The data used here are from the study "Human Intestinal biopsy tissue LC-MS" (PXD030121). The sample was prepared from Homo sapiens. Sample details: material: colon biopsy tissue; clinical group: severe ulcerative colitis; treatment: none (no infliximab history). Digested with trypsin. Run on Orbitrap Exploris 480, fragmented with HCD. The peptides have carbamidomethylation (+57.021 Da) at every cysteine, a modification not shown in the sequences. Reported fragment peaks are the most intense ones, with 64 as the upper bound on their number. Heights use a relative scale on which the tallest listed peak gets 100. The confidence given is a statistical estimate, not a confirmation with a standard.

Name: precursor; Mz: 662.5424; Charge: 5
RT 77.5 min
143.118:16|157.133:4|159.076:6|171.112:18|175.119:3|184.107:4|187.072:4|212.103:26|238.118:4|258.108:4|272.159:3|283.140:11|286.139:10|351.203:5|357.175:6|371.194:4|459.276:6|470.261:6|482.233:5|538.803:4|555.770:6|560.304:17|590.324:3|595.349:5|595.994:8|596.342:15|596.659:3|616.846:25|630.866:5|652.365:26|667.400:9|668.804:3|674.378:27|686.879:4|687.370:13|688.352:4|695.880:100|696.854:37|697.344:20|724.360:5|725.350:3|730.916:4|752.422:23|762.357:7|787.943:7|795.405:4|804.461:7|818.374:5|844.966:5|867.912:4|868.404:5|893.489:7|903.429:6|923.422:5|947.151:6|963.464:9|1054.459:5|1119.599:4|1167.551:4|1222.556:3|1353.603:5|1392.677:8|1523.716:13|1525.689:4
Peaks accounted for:
175.12 → y1 +R
667.40 → y5
804.46 → y6 +H
459.28 → y7(2+) +L
1119.60 → y9 +SD
560.30 → y9(2+)
616.85 → y10(2+) +L
652.37 → y11(2+) +A
695.88 → y12(2+) +S
752.42 → y13(2+) +L
787.94 → y14(2+) +A
844.97 → y15(2+) +N
893.49 → y16(2+) +P
595.99 → y16(3+)
947.15 → y26(3+)
171.11 → b2 +VA
286.14 → b3 +D
357.18 → b4 +A
470.26 → b5 +L
1392.68 → b14
1523.72 → b15 +M
762.36 → b15(2+)
867.91 → b17(2+) +PN
903.43 → b18(2+) +A
686.88 → y12-H2O(2+)
687.37 → y12-NH3(2+)
143.12 → a2
159.08 → int(SA)
184.11 → int(PN-CO)
187.07 → int(AD)
212.10 → int(PN)
258.11 → int(ADA)
272.16 → int(ALS)
283.14 → int(PNA)
371.19 → int(ADAL)
Top candidate: VADALTNAVAHVDDMPNALSALSDLHAHK(carb)LR, probability 85%
Modified residues: carbamylation on K29
Elemental formula: C141H230N44O46S
Calculated mass: 3307.6732 Da
Precursor mass error: +0.7 ppm
Share of listed intensity explained: 67%
Bond coverage: 17 of 30
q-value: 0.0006
Residues whose order the peaks leave open: V1-A2, T6-D14, S23-D24, A27-L30